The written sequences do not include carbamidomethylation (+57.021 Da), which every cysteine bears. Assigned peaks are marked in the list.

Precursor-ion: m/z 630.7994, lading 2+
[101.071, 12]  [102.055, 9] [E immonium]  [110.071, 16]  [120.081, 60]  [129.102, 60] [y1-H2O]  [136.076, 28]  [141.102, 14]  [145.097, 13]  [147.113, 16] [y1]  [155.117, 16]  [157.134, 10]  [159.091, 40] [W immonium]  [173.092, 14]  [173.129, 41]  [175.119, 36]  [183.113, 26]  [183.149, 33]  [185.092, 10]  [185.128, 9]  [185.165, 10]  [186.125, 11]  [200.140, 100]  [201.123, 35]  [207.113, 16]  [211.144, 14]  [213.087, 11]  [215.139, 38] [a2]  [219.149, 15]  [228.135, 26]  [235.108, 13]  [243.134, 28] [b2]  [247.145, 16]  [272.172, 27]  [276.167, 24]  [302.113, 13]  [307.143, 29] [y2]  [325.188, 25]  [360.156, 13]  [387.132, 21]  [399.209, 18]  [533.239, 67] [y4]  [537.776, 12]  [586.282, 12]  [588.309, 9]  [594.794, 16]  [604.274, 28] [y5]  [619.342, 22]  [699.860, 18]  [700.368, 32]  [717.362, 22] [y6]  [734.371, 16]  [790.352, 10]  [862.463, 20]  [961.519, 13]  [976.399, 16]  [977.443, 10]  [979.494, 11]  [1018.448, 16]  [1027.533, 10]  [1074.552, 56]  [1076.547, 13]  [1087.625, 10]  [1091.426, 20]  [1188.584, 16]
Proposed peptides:
* LEWDLAPECK - 99%
Modified residues: only the fixed ones
Chemical formula: C56H85N13O18S
Intensity explained: 23%
Backbone bonds with an ion: 6 of 9
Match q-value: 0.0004
Likely co-fragmented peptide: NLFDPINPDKDTIETR, charge 3, m/z 629.98; its peaks: 175.12 (y1), 228.14 (b2), 276.17 (y2), 619.34 (y5), 700.37 (b6), 734.37 (y6), 862.46 (y7), 1188.58 (y10)

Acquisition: Biological source: Dreissena rostriformis bugensis. Conditions of this sample: material: digestive gland. The digest was prepared with trypsin. For these measurements the instrument was Q Exactive HF-X.